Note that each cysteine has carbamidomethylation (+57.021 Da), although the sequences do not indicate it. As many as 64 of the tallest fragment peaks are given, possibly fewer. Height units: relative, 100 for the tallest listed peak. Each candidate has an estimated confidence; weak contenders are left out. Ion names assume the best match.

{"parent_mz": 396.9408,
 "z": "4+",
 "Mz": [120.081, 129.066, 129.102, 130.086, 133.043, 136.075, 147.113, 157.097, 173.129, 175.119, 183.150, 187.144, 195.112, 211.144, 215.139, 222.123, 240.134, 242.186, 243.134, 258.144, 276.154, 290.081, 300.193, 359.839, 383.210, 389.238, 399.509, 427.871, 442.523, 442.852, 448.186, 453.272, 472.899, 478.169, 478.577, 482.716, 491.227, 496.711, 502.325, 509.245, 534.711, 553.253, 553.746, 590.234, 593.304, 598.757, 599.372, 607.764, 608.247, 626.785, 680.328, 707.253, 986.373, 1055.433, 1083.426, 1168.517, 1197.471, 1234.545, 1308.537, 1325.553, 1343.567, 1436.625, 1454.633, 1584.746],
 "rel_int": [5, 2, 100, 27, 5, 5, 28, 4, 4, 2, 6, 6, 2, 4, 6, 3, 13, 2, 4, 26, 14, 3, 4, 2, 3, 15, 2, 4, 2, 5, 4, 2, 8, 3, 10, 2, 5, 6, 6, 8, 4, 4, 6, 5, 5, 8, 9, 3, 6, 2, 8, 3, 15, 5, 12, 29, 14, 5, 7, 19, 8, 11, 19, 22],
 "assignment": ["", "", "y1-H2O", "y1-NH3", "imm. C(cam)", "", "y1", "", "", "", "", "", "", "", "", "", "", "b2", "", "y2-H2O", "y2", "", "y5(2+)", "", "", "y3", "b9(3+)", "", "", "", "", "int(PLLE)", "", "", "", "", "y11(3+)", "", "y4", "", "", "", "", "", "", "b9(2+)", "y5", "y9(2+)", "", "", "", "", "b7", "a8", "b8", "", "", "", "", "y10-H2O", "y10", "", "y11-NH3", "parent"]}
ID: LKECCEKPLLEK with a calcium ion in place of two protons (+37.947 Da) (unlocalised)
Confidence in the match: 0.90
Species: Homo sapiens
Measured neutral mass: 1583.734 Da

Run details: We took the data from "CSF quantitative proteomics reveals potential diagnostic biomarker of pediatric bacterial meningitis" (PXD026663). The sample is from Homo sapiens. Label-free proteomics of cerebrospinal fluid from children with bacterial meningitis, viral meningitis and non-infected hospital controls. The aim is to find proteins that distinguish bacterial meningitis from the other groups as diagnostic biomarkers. Experimental condition: material: cerebrospinal fluid. Digestion protease: trypsin. The instrument in this experiment was Q Exactive. These are deconvoluted peaks, so an ion of higher charge, the precursor included, can appear at its 1+ m/z.